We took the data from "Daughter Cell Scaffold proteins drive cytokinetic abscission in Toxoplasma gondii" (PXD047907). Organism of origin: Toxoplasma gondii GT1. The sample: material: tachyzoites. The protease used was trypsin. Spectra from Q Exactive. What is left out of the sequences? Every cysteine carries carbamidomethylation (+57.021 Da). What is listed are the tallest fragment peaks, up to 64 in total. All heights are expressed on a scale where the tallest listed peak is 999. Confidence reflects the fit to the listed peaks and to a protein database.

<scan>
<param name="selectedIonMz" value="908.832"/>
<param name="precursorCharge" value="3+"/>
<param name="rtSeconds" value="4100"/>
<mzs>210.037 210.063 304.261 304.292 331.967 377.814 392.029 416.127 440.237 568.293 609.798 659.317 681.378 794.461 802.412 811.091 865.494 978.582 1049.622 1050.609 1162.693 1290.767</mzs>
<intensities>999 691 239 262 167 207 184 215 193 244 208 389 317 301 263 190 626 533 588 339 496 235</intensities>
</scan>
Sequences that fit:
1. TPFTNIQFGETVVQLAIALLQQHR 0.90
PTMs: none | Explained intensity: 48% | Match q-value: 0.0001 | Source protein: Hsp70-binding protein 1 (TGGT1_273905, S7WCI7) | Species: Toxoplasma gondii | Precursor neutral mass: 2723.474 Da | Stretches of unproven order: T1-Q7, F8-V13, Q22-R24
Fragment annotation:
y3 440.237
y4 568.293
y5 681.378
y6 794.461
y7 865.494
y8 978.582
y9 1049.622
y10 1162.693
y11 1290.767
b7 802.412